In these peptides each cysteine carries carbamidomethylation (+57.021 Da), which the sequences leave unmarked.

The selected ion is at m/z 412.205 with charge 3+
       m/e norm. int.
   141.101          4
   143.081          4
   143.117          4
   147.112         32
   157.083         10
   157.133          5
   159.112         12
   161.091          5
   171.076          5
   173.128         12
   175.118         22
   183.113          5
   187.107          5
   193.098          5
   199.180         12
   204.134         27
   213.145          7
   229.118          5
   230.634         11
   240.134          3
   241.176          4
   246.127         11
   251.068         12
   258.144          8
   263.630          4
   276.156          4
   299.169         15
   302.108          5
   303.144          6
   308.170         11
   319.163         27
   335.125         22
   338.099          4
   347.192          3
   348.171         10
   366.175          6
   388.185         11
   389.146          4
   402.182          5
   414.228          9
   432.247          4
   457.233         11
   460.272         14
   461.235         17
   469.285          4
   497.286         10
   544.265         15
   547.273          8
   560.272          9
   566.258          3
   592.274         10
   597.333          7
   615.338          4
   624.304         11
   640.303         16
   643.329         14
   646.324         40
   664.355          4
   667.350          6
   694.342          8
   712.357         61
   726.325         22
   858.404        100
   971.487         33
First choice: YRHSVCIN(deam)GK
Match confidence: 0.99
Lower-ranked matches: none close
Formula: C52H83N17O16S | Intensity explained: 22% | From protein: Complement factor H-related protein 5 (CFHR5, Q9BXR6) | Residues: 365-374
Annotated peaks:
147.112 → y_1
187.107 → y_2-17
204.134 → y_2
229.118 → b_3^2
263.630 → b_4-18^2
303.144 → b_2-17
319.163 → y_3
389.146 → int CIN(deam)
402.182 → b_6^2
432.247 → y_4
457.233 → b_3
544.265 → b_4
592.274 → y_5
615.338 → a_5
643.329 → b_5

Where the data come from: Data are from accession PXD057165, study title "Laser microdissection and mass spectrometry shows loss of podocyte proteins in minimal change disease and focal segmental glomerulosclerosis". Sample origin: Homo sapiens. Sample conditions: material: kidney glomeruli (laser-microdissected, FFPE biopsy); clinical group: membranous nephropathy. Digestion: trypsin. MS used: Q Exactive.